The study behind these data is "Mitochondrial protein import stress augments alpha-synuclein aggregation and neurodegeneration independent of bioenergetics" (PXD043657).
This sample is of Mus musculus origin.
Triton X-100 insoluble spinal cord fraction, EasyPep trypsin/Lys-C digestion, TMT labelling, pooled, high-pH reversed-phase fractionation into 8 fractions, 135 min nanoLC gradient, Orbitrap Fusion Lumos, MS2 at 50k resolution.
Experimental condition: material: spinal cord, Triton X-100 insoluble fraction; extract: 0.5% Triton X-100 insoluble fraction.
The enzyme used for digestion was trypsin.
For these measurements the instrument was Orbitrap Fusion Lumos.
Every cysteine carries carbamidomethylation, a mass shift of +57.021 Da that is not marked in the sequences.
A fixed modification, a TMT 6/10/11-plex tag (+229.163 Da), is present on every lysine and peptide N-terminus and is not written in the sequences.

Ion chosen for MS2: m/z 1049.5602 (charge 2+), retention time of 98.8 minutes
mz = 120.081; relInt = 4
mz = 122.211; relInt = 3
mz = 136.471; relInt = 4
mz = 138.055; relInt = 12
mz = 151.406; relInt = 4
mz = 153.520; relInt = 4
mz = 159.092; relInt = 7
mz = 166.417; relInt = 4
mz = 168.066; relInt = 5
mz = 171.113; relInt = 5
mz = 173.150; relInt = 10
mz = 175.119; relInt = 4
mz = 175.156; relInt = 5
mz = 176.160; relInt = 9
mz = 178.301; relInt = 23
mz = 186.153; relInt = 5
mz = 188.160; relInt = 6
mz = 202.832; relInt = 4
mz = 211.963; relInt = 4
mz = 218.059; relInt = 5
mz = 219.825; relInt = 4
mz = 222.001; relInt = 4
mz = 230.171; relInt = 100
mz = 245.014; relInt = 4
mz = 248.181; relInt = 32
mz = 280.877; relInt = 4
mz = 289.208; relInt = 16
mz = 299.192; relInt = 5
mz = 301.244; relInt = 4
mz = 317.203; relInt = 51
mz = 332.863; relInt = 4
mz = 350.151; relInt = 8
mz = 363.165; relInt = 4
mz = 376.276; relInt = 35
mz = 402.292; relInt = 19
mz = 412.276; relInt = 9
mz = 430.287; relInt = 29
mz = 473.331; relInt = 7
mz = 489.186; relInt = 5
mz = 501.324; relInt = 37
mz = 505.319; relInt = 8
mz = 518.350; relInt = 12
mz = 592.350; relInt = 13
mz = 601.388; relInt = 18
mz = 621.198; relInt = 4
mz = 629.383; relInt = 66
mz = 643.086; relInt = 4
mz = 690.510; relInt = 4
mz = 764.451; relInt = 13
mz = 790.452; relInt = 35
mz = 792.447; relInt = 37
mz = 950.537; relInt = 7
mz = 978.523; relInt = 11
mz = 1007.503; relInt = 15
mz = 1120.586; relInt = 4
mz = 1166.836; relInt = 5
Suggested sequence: SIAQYWLGCPTSEK 0.99
Elemental formula: C89[13C]8H150N20[15N]2O27S | Calculated mass: 2097.0971 Da | Error: +4.2 ppm | Share of listed intensity explained: 73% | Bond coverage: 11 of 13 | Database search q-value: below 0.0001 | Protein: Vitronectin (Vtn, P29788) | Location: 465-478 | Organism: Mus musculus | Residues the ladder does not order: G8-C9, P10-T11
Assigned peaks: 159.092 (imm W), 171.113 (LG internal), 218.059 (GC internal), 230.171 (intact tag), 289.208 (a1+), 317.203 (b1+), 350.151 (YW internal), 363.165 (AQY internal), 376.276 (y1+), 402.292 (a2+), 412.276 (b2-H2O+), 430.287 (b2+), 473.331 (a3+), 501.324 (b3+), 505.319 (y2+), 592.350 (y3+), 601.388 (a4+), 629.383 (b4+), 764.451 (a5+), 790.452 (y5+), 792.447 (b5+), 950.537 (a6+), 978.523 (b6+), 1007.503 (y7+), 1120.586 (y8+)